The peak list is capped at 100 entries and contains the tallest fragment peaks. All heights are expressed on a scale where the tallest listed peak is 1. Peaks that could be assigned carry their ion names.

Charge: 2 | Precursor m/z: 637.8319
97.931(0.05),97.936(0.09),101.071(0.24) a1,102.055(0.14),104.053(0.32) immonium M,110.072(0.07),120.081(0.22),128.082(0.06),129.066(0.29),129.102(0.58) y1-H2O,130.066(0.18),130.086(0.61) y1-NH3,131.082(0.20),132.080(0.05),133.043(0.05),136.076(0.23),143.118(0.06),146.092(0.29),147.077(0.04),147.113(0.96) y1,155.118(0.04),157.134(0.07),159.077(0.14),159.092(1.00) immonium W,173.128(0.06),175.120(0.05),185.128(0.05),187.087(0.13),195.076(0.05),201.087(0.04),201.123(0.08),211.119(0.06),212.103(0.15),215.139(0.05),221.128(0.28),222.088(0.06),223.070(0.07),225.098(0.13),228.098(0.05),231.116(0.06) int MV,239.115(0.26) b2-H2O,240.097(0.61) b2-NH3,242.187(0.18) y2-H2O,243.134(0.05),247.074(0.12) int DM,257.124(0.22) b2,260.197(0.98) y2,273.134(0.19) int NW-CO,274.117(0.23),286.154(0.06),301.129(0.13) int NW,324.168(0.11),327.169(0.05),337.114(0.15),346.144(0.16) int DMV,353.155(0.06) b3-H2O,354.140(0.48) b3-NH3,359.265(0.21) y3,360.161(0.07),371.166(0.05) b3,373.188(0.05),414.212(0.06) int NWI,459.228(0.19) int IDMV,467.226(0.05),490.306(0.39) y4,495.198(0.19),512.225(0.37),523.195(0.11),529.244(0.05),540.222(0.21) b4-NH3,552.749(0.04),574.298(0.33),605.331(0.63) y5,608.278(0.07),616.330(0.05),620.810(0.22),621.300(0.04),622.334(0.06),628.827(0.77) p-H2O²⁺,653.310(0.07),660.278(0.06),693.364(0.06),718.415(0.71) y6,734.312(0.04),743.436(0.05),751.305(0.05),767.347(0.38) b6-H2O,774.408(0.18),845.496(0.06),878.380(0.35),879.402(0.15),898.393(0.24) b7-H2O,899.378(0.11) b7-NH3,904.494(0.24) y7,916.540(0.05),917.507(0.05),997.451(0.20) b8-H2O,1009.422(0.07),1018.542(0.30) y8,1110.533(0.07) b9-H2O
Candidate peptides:
- QQNWIDMVLK, 99%
Chemical formula: C57H91N15O16S
Mass error: +0.3 ppm
Explained intensity: 62%
Bond coverage: 8 of 9
From protein: Phospholipase A2 (NEMVEDRAFT_v1g199410, A7RMR9)
Residues: 22-31
Precursor neutral mass: 1273.649 Da
Residues the ladder does not order: none
Probably mixed in: SASLSGIVWMGSC(+57.02)PSGWK (3+), giving 159.077 = b2, 574.298 = y5, 616.330 = b7, 878.380 = y8, 1009.422 = y9

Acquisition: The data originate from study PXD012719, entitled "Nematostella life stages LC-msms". The sample comes from Nematostella vectensis. Digest: trypsin. Instrument: Q Exactive (fragmentation by HCD).